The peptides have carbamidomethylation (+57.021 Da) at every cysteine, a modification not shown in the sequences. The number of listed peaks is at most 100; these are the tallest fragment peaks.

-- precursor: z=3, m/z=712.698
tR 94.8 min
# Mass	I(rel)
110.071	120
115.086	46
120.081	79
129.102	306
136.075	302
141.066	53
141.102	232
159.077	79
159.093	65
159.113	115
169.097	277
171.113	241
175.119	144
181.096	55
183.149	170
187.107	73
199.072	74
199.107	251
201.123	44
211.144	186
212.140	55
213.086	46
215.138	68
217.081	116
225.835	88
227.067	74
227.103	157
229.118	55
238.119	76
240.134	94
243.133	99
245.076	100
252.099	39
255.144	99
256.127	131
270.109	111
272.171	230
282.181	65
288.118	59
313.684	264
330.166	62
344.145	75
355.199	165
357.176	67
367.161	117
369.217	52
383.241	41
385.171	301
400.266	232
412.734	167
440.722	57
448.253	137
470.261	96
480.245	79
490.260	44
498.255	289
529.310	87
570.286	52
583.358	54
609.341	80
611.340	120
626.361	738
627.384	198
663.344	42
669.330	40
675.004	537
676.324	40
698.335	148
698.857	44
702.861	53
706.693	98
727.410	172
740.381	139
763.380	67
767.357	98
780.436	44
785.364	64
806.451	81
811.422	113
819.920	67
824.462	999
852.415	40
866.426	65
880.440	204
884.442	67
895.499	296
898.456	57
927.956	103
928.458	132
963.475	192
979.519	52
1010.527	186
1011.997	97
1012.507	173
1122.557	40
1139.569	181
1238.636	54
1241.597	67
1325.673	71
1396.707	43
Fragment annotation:
- 175.12: y1
- 272.17: y2
- 400.27: y3
- 529.31: y4
- 626.36: y5
- 313.68: y5^2
- 727.41: y6
- 824.46: y7
- 412.73: y7^2
- 895.50: y8
- 448.25: y8^2
- 1010.53: y9
- 1139.57: y10
- 570.29: y10^2
- 1238.64: y11
- 1325.67: y12
- 663.34: y12^2
- 1396.71: y13
- 698.86: y13^2
- 763.38: y14^2
- 819.92: y15^2
- 884.44: y16^2
- 927.96: y17^2
- 963.48: y18^2
- 1012.00: y19^2
- 675.00: y19^3
- 211.14: b2
- 282.18: b3
- 498.26: b5
- 611.34: b6
- 740.38: b7
- 811.42: b8
- 898.46: b9
- 1241.60: b12
- 255.14: y2-NH3
- 383.24: y3-NH3
- 609.34: y5-NH3
- 355.20: y6-H2O^2
- 806.45: y7-H2O
- 480.25: b5-H2O
- 880.44: b9-H2O
- 183.15: a2
- 470.26: a5
- 706.69: p-H2O^3
- 141.07: int AS-H2O
- 141.10: int PA-CO
- 159.08: int AS
- 159.11: int SV-CO
- 169.10: int PA
- 171.11: int PT-CO
- 181.10: int PT-H2O
- 187.11: int SV
- 199.07: int SE-H2O
- 199.11: int PT
- 201.12: int VE-CO
- 215.14: int EI-CO
- 217.08: int SE
- 227.07: int ED-H2O
- 227.10: int PE
- 229.12: int VE
- 238.12: int PAS-H2O
- 243.13: int EI
- 245.08: int ED
- 256.13: int PAS
- 270.11: int ASE-H2O
- 288.12: int ASE
- 330.17: int SEI
- 344.15: int VED
- 385.17: int PASE
- 928.46: y17^2 13C
Top candidate: IPASEIEASVEDAPTPEKPR
Chance of being right: 99%
PTMs: none
Molecular formula: C92H150N24O34
Theoretical neutral mass: 2135.0746 Da
Share of listed intensity explained: 80%
Bonds covered: 19 of 19
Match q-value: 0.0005
Protein: SWI/SNF complex subunit SMARCC2 (SMARCC2, Q8TAQ2)
Protein's organism: Homo sapiens
Measured neutral mass: 2135.072 Da

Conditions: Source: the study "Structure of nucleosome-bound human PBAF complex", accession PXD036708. The sample under study is from Homo sapiens. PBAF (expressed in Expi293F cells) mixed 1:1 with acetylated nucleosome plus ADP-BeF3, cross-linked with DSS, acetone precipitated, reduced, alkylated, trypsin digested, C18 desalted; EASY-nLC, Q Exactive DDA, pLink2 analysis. Conditions of this sample: strain: Expi293F; material: purified recombinant PBAF complex bound to acetylated nucleosome; treatment: DSS cross-linking with ADP-BeF3. The protease used was trypsin. Instrument: Q Exactive, HCD.